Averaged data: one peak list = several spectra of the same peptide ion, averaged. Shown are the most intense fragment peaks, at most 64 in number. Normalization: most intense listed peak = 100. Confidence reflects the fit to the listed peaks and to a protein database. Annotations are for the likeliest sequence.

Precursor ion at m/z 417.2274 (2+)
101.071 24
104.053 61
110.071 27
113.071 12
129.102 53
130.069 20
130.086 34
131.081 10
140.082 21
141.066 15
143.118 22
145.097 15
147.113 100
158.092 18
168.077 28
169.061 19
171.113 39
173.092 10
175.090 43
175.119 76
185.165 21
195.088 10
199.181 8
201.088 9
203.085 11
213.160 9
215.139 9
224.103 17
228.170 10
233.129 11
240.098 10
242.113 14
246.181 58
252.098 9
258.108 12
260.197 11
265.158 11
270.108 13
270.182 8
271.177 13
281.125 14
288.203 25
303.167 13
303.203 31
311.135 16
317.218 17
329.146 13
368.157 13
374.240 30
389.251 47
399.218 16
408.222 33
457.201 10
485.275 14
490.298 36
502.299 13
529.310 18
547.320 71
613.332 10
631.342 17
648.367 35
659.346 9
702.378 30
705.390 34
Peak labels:
175.119  y1 +R
288.203  y2 +I
389.251  y3 +T
490.298  y4 +T
547.320  y5 +G
648.367  y6 +T
705.390  y7 +G
271.177  y2-NH3
529.310  y5-H2O
265.158  y5-H2O^2+
631.342  y6-NH3
168.077  b2-H2O
169.061  b2-NH3
270.108  b3-NH3
101.071  a1
158.092  a2
408.222  precursor-H2O^2+
Proposed sequence: QGTGTTIR
Confidence: 99%
PTMs: none
Molecular formula: C33H60N12O13
Calculated mass: 832.4403 Da
Backbone bonds with an ion: 7 of 7
Species: Escherichia coli

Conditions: Organism of origin: Escherichia coli. Ions fragmented via HCD.